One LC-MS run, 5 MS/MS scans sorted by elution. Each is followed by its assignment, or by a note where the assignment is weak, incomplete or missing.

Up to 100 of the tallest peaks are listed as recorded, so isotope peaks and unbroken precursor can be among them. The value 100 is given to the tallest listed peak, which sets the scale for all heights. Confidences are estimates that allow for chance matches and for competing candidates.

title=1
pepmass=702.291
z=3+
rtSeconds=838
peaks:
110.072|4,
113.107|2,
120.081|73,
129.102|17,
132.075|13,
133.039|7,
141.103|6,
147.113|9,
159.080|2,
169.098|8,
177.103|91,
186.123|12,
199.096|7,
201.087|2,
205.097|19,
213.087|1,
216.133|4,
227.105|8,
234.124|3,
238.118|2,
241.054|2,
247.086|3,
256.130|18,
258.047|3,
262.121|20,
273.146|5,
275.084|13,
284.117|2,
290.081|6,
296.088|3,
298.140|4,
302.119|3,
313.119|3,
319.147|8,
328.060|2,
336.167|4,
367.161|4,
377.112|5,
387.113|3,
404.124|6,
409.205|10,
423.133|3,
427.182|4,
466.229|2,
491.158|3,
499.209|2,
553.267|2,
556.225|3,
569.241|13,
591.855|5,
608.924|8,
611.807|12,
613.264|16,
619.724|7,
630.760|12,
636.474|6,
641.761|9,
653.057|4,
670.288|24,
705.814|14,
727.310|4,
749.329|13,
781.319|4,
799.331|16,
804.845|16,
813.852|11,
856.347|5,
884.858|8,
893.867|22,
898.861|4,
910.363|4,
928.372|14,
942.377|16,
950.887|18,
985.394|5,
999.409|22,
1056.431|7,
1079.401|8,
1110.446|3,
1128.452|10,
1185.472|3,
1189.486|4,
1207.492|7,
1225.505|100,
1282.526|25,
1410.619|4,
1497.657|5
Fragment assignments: 147.113 = y1, 409.205 = y3, 569.241 = y4, 670.288 = y5, 799.331 = y6, 928.372 = y7, 999.409 = y8, 1128.452 = y9, 1225.505 = y10, 1410.619 = y11, 705.814 = y11^2+, 1497.657 = y12, 749.329 = y12^2+, 813.852 = y13^2+, 893.867 = y14^2+, 950.887 = y15^2+, 205.097 = b2, 129.102 = y1-H2O, 781.319 = y6-H2O, 910.363 = y7-H2O, 1110.446 = y9-H2O, 1207.492 = y10-H2O, 804.845 = y13-H2O^2+, 884.858 = y14-H2O^2+, 942.377 = y15-NH3^2+, 177.103 = a2, 201.087 = EA internal, 227.105 = PE internal, 234.124 = FN-CO internal, 262.121 = FN internal, 290.081 = C[Carbamidomethyl]E internal, 298.140 = PEA internal, 377.112 = C[Carbamidomethyl]ES internal, 404.124 = NC[Carbamidomethyl]E internal, 423.133 = C[Carbamidomethyl]FD internal, 427.182 = PEAE internal, 491.158 = NC[Carbamidomethyl]ES internal, 556.225 = PEAEE internal, 120.081 = F immonium
Matches:
  GFNC[Carbamidomethyl]ESK[Carbamidomethyl]PEAEETC[Carbamidomethyl]FDK (confidence 75%)
  something else (confidence 25%)

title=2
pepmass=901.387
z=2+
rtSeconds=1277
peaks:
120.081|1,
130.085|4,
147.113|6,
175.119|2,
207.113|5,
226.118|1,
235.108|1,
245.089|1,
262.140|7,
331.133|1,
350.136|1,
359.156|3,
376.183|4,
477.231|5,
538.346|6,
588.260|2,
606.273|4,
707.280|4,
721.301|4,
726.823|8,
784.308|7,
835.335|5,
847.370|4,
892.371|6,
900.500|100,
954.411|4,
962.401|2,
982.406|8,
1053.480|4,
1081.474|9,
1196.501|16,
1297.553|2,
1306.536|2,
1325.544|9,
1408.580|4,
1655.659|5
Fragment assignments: 147.113 = y1, 262.140 = y2, 376.183 = y3, 477.231 = y4, 606.273 = y5, 721.301 = y6, 726.823 = y11^2+, 235.108 = b2, 350.136 = b3, 707.280 = b5, 835.335 = b6, 982.406 = b7, 1081.474 = b8, 1196.501 = b9, 1325.544 = b10, 1655.659 = b13, 130.085 = y1-NH3, 359.156 = y3-NH3, 588.260 = y5-H2O, 1408.580 = b11-H2O, 207.113 = a2, 954.411 = a7, 1053.480 = a8, 1297.553 = a10, 120.081 = F immonium
Matches:
  SFDYH[Carbamidomethyl]QFVDETNDK (confidence 75%)
  something else (confidence 25%)

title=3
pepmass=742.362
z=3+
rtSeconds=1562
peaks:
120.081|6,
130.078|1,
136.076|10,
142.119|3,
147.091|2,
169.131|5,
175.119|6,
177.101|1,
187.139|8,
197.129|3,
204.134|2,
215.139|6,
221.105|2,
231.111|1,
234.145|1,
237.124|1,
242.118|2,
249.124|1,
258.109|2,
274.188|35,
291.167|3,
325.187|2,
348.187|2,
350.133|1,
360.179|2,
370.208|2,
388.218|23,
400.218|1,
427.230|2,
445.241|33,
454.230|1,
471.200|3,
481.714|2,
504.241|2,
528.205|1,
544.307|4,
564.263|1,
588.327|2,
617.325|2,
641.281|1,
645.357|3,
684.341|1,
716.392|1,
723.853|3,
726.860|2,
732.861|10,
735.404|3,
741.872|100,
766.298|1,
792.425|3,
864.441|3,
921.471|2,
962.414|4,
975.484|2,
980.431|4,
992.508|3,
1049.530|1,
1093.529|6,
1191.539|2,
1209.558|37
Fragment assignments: no ion series assigned
Matches: unknown

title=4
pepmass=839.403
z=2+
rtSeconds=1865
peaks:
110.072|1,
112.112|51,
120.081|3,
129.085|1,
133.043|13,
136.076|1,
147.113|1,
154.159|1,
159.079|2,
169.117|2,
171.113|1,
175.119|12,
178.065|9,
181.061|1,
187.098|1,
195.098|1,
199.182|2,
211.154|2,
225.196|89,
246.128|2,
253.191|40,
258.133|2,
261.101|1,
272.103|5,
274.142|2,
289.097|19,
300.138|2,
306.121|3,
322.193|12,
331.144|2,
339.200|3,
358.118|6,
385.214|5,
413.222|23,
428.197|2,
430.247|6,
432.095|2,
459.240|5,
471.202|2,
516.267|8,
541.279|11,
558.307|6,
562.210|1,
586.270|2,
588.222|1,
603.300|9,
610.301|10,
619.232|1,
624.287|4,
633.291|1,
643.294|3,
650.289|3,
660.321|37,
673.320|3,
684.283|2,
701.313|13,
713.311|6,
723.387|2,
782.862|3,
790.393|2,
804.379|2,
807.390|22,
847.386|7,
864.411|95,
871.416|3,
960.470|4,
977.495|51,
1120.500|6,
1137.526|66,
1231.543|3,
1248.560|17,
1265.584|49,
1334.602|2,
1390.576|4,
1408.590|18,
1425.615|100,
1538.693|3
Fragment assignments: 175.119 = y1, 516.267 = y4, 603.300 = y5, 660.321 = y6, 807.390 = y7, 864.411 = y8, 977.495 = y9, 1137.526 = y10, 1265.584 = y11, 633.291 = y11^2+, 1425.615 = y12, 713.311 = y12^2+, 1538.693 = y13, 253.191 = b2, 413.222 = b3, 541.279 = b4, 701.313 = b5, 871.416 = b7, 586.270 = y5-NH3, 643.294 = y6-NH3, 847.386 = y8-NH3, 960.470 = y9-NH3, 1120.500 = y10-NH3, 1248.560 = y11-NH3, 624.287 = y11-H2O^2+, 1408.590 = y12-NH3, 684.283 = b5-NH3, 112.112 = a1, 225.196 = a2, 673.320 = a5, 171.113 = LG internal, 261.101 = C[Carbamidomethyl]Q-CO internal, 289.097 = C[Carbamidomethyl]Q internal, 331.144 = C[Carbamidomethyl]LG internal, 562.210 = LC[Carbamidomethyl]QC[Carbamidomethyl] internal, 110.072 = H immonium, 120.081 = F immonium, 133.043 = C(cam) immonium
Matches:
  [Delta:H(2)C(2)]-LLC[Carbamidomethyl]QC[Carbamidomethyl]LGFGSGHFR (confidence 80%)
  something else (confidence 20%)

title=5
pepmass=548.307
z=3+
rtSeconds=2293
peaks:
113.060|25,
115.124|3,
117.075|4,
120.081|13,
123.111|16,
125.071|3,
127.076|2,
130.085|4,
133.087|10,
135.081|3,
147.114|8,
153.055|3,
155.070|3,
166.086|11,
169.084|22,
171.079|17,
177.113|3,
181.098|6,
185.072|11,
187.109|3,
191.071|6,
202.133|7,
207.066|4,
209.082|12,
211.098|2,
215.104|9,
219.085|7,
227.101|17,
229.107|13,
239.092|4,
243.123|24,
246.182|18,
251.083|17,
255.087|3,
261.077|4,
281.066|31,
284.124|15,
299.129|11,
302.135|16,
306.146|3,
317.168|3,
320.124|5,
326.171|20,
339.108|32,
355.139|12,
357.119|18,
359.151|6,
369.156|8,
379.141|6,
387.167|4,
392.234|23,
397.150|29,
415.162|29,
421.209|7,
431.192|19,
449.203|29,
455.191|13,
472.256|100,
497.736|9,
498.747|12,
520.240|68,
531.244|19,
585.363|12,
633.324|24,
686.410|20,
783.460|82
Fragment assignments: 147.114 = y1, 246.182 = y2, 585.363 = y5, 686.410 = y6, 783.460 = y7, 392.234 = y7^2+, 215.104 = b2, 302.135 = b3, 449.203 = b4, 520.240 = b5, 633.324 = b6, 130.085 = y1-NH3, 284.124 = b3-H2O, 431.192 = b4-H2O, 187.109 = a2, 421.209 = a4, 306.146 = SFA internal, 326.171 = PEV internal, 120.081 = F immonium
Matches:
  [Delta:H(2)C(2)]-TSSFALNLPTLPEVK (confidence 90%)
Backbone bonds with an ion: 10 of 14

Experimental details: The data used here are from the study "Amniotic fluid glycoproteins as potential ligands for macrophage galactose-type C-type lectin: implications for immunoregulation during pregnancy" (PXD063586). In terms of species, the sample is from Homo sapiens. Lectin (MGL, WFL, VVL) pull-down from amniotic fluid; TCEP reduction, MMTS alkylation, trypsin digestion; Evosep One with PepSep C18 column (44 or 88 min gradient); Orbitrap Exploris 480, positive mode, DDA top 40, HCD. Experimental condition: material: amniotic fluid. Protease for the digest: trypsin. Run on Orbitrap Exploris 480.